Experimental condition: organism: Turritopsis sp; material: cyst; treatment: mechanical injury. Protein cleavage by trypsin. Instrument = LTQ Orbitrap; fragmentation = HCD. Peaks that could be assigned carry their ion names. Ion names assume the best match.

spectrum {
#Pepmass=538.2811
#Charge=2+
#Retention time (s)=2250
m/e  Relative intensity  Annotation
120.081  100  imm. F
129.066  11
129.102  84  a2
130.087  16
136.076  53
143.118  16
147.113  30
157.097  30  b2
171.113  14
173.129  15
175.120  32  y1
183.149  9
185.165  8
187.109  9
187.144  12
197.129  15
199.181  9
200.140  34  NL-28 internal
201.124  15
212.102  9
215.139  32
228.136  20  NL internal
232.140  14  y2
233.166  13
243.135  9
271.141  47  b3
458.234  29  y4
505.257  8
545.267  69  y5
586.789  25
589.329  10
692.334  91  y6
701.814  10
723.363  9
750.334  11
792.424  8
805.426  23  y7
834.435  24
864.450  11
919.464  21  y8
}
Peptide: GVNLFSPEGR (99%)
Intensity explained: 59%
Observed mass: 1074.548 Da
Order taken from the database: G1-V2, P7-E8